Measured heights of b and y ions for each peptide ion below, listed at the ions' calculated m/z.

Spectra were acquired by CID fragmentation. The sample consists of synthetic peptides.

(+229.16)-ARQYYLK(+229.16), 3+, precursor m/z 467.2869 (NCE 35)
<peaks>
229.158 22 "b2(2+)"
245.184 3 "y2(2+)"
293.187 12 "b3(2+)"
301.207 7 "b1"
326.715 2 "y3(2+)"
374.719 13 "b4(2+)"
376.276 97 "y1"
408.247 6 "y4(2+)"
456.250 30 "b5(2+)"
457.308 34 "b2"
472.276 2 "y5(2+)"
489.360 100 "y2"
512.792 25 "b6(2+)"
550.327 7 "y6(2+)"
585.367 6 "b3"
652.423 43 "y3"
748.430 4 "b4"
815.486 12 "y4"
911.494 5 "b5"
943.545 5 "y5"
1024.578 5 "b6"
</peaks>

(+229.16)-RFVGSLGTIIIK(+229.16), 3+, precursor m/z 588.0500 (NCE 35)
<peaks>
301.726 1 "y3(2+)"
345.218 1 "b4(2+)"
376.276 60 "y1"
388.734 4 "b5(2+)"
445.276 6 "b6(2+)"
473.787 8 "b7(2+)"
489.360 100 "y2"
493.844 1 "y7(2+)"
524.311 53 "b8(2+)"
565.871 3 "y9(2+)"
580.853 28 "b9(2+)"
602.444 73 "y3"
615.405 3 "y10(2+)"
632.408 1 "b3"
637.395 90 "b10(2+)"
693.937 26 "b11(2+)"
715.528 15 "y4"
776.462 2 "b5"
816.576 4 "y5"
873.597 5 "y6"
889.546 4 "b6"
946.567 4 "b7"
1047.615 12 "b8"
1160.699 7 "b9"
1273.783 2 "b10"
</peaks>

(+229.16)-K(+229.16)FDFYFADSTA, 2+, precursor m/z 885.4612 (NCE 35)
<peaks>
580.331 9 "b5(2+)"
587.428 2 "b1"
653.865 14 "b6(2+)"
689.384 12 "b7(2+)"
734.497 1 "b2"
746.897 100 "b8(2+)"
790.414 18 "b9(2+)"
840.937 12 "b10(2+)"
849.523 18 "b3"
921.399 2 "y8"
996.592 3 "b4"
1159.655 6 "b5"
1306.724 4 "b6"
1377.761 2 "b7"
1492.788 2 "b8"
</peaks>

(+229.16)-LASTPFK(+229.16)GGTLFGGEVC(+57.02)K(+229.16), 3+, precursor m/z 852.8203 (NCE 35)
<peaks>
343.254 25 "b1"
376.276 18 "y1"
414.291 21 "b2"
501.323 20 "b3"
513.268 1 "y7(2+)"
536.306 39 "y2"
602.371 76 "b4"
630.889 15 "b8(2+)"
635.375 37 "y3"
659.400 25 "b9(2+)"
709.924 75 "b10(2+)"
764.417 11 "y4"
766.466 84 "b11(2+)"
821.439 31 "y5"
840.000 34 "b12(2+)"
855.984 3 "y12(2+)"
868.511 19 "b13(2+)"
878.460 73 "y6"
897.022 18 "b14(2+)"
929.518 4 "y13(2+)"
961.543 78 "b15(2+)"
978.045 89 "y14(2+)"
1011.077 41 "b16(2+)"
1025.529 71 "y7"
1028.569 35 "y15(2+)"
1072.085 64 "y16(2+)"
1091.093 11 "b17(2+)"
1107.603 100 "y17(2+)"
1138.613 23 "y8"
1203.750 5 "b7"
1239.661 7 "y9"
1260.772 2 "b8"
1296.682 9 "y10"
1317.793 2 "b9"
1353.703 29 "y11"
1418.841 2 "b10"
1531.925 2 "b11"
1678.993 3 "b12"
1710.961 2 "y12"
1955.083 1 "y14"
</peaks>

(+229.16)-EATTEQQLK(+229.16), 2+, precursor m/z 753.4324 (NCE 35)
<peaks>
359.213 67 "b1"
376.276 100 "y1"
430.250 57 "b2"
488.287 7 "y6(2+)"
489.360 53 "y2"
531.298 43 "b3"
617.418 63 "y3"
632.345 53 "b4"
761.388 47 "b5"
874.520 37 "y5"
889.446 50 "b6"
975.567 63 "y6"
1017.505 60 "b7"
1076.615 53 "y7"
1130.589 73 "b8"
1147.652 90 "y8"
</peaks>